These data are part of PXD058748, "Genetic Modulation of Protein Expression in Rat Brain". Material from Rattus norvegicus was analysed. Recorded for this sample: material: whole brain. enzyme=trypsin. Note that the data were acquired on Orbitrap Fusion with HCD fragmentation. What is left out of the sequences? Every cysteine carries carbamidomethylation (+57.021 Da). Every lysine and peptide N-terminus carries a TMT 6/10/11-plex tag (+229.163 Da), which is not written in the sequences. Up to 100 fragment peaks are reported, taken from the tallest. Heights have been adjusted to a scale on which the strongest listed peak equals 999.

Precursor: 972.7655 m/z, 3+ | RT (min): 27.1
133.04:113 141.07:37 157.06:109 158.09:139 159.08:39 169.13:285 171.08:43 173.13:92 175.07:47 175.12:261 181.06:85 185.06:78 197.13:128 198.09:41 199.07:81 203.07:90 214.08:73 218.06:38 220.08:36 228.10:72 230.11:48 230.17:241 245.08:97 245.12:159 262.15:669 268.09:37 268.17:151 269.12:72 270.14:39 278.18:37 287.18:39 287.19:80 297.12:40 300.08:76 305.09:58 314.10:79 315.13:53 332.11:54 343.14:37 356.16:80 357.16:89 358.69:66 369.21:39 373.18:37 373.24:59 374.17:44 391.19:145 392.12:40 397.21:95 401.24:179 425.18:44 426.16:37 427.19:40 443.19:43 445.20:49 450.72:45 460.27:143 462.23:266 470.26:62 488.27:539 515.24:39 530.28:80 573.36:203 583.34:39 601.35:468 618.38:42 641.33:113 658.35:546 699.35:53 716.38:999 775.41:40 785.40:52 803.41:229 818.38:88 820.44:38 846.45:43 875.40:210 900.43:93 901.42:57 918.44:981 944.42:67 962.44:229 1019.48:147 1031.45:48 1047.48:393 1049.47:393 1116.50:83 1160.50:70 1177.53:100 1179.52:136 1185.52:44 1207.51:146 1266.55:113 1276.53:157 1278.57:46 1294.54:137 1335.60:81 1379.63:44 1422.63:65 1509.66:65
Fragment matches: 175.12 y1 +R, 262.15 y2 +S, 391.19 y3 +E, 462.23 y4 +A, 658.35 y6 +PV, 818.38 y7 +C, 875.40 y8 +G, 962.44 y9 +S, 1049.47 y10 +S, 1177.53 y11 +Q, 1278.57 y12 +T, 1335.60 y13 +G, 1422.63 y14 +S, 1509.66 y15 +S, 287.19 b1 +G, 401.24 b2 +N, 488.27 b3 +S, 601.35 b4 +L, 716.38 b5 +D, 803.41 b6 +S, 918.44 b7 +D, 1047.48 b8 +E, 1207.51 b9 +C, 1294.54 b10 +S, 158.09 y1-NH3, 245.12 y2-NH3, 373.18 y3-H2O, 374.17 y3-NH3, 445.20 y4-NH3, 641.33 y6-NH3, 944.42 y9-H2O, 1031.45 y10-H2O, 1160.50 y11-NH3, 470.26 b3-H2O, 583.34 b4-H2O, 699.35 b5-NH3, 785.40 b6-H2O, 900.43 b7-H2O, 901.42 b7-NH3, 1276.53 b10-H2O, 373.24 a2, 460.27 a3, 573.36 a4, 775.41 a6, 1019.48 a8, 1179.52 a9, 1266.55 a10, 141.07 int(GT-H2O), 157.06 int(SS-H2O), 159.08 int(GT), 169.13 int(PV-CO), 175.07 int(SS), 185.06 int(DS-H2O), 197.13 int(PV), 203.07 int(DS), 218.06 int(GC), 230.11 int(TQ), 245.08 int(DE), 268.17 int(PVA), 305.09 int(SGC), 314.10 int(SDE-H2O), 332.11 int(SDE), 357.16 int(CPV), 392.12 int(SSGC), 397.21 int(PVAE), 133.04 imm C(cam), 230.17 cleaved tag
Proposed sequence: GNSLDSDECSLSSGTQSSGCPVAESR
Certainty: firm
Monoisotopic mass: 2915.2712 Da
Precursor error: +1.2 ppm
Matched intensity: 87%
Bond coverage: 24 of 25
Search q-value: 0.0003
Species: Rattus norvegicus
Observed mass: 2915.275 Da